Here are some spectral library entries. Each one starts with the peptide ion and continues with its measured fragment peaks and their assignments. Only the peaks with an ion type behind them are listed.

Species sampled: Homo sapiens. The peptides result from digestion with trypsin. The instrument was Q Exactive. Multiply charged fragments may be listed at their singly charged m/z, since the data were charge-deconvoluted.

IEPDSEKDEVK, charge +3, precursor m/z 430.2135
102.055 26 = immonium E, 129.103 99 = y1-H2O, 130.087 54 = y1-NH3,
147.113 62 = y1, 215.139 100 = a2, 228.171 6 = y2-H2O,
243.134 29 = b2, 246.182 33 = y2, 300.119 6 = internal PDS,
357.214 12 = y3-H2O, 373.175 3 = internal EKD, 375.224 4 = y3,
472.238 8 = y4-H2O, 490.253 9 = y4, 557.261 3 = internal PDSEK,
618.345 13 = y5, 747.386 3 = y6, 834.421 39 = y7,
949.448 35 = y8, 1028.491 10 = y9-H2O, 1046.499 35 = y9,
1157.528 7 = y10-H2O
Confidence: 99%

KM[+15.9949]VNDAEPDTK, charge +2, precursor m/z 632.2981
101.108 8 = a1, 102.056 5 = immonium E, 129.102 100 = y1-H2O,
130.086 16 = y1-NH3, 147.113 32 = y1, 212.140 15 = b2-CH4SO,
230.150 25 = y2-H2O, 248.161 77 = y2, 276.136 6 = b2,
301.114 7 = internal NDA, 314.134 11 = internal PDT, 363.190 5 = y3,
430.158 6 = internal NDAE, 442.231 20 = y4-H2O, 460.241 55 = y4,
476.182 5 = internal M[+15.9949]VND, 540.277 5 = b5-CH4SO, 660.320 7 = y6,
740.354 11 = b7-CH4SO, 775.351 4 = y7, 804.354 6 = b7,
889.389 7 = y8, 952.434 7 = b9-CH4SO, 988.442 7 = y9,
1016.428 6 = b9, 1071.494 8 = y10-CH4SO
Confidence: 99%

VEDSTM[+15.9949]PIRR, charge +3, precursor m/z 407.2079
102.055 20 = immonium E, 112.087 8 = immonium R-NH3, 157.109 2 = y1-H2O,
158.093 4 = y1-NH3, 175.119 44 = y1, 201.124 46 = a2,
229.118 13 = b2, 262.669 4 = y4-NH3^2, 286.104 6 = internal DST-H2O,
304.115 2 = internal DST, 314.194 2 = y2-NH3, 344.700 4 = y5^2,
524.330 22 = y4-NH3, 541.358 16 = y4, 551.768 2 = y9-H2O^2,
560.776 6 = y9^2, 624.394 7 = y5-CH4SO, 725.444 5 = y6-CH4SO,
789.438 2 = y6, 812.475 100 = y7-CH4SO, 876.472 19 = y7,
927.501 88 = y8-CH4SO, 991.500 19 = y8, 1056.543 55 = y9-CH4SO
Confidence: 99%

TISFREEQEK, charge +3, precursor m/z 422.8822
101.071 20 = immonium Q, 101.108 3 = immonium K, 102.055 14 = immonium E,
112.087 2 = immonium R-NH3, 120.081 12 = immonium F, 129.103 50 = y1-H2O,
130.087 32 = y1-NH3, 147.113 40 = y1, 187.145 100 = a2,
197.129 3 = b2-H2O, 215.139 10 = b2, 258.145 11 = y2-H2O,
276.156 4 = y2, 520.250 3 = internal SFRE, 574.292 3 = y9-H2O^2,
1052.502 49 = y8
Confidence: 99%